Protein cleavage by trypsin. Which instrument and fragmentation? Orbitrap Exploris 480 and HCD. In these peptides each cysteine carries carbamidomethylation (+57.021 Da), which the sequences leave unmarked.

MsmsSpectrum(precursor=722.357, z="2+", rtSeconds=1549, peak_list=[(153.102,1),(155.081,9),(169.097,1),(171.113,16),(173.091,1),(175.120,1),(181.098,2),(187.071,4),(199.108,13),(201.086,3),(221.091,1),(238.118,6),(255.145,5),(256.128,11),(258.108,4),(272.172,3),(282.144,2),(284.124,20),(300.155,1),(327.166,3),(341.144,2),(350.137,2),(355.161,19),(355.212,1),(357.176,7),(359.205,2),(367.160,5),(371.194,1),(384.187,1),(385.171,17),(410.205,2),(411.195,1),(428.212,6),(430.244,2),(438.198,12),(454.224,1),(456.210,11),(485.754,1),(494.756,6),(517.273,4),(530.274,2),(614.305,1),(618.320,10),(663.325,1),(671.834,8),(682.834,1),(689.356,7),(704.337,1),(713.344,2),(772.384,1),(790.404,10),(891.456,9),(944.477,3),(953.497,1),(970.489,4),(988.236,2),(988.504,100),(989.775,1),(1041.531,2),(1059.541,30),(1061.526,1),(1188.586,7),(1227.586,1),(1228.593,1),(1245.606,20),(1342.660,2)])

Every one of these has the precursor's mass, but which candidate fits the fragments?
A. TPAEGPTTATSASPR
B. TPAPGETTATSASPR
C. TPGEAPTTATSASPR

Final answer: C, TPGEAPTTATSASPR.

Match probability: 99%
Identified fragments: 155.081 (PG internal) | 169.097 (AP internal) | 171.113 (a2) | 173.091 (TA internal) | 175.120 (y1) | 181.098 (b2-H2O) | 187.071 (GE internal) | 199.108 (b2) | 201.086 (EA internal) | 238.118 (b3-H2O) | 255.145 (y2-NH3) | 256.128 (b3) | 258.108 (GEA internal) | 272.172 (y2) | 282.144 (PTT-H2O internal) | 284.124 (PGE internal) | 300.155 (PTT internal) | 355.161 (PGEA internal) | 357.176 (a4) | 359.205 (y3) | 367.160 (b4-H2O) | 371.194 (APTT internal) | 385.171 (b4) | 428.212 (a5) | 430.244 (y4) | 438.198 (b5-H2O) | 456.210 (b5) | 485.754 (y10-H2O 2+) | 494.756 (y10 2+) | 517.273 (y5) | 530.274 (y11 2+) | 614.305 (y13-H2O 2+) | 618.320 (y6) | 663.325 (y14-NH3 2+) | 671.834 (y14 2+) | 689.356 (y7) | 790.404 (y8) | 891.456 (y9) | 970.489 (y10-H2O) | 988.504 (y10) | 1041.531 (y11-H2O) | 1059.541 (y11) | 1188.586 (y12) | 1227.586 (y13-H2O) | 1228.593 (y13-H2O isotope) | 1245.606 (y13) | 1342.660 (y14)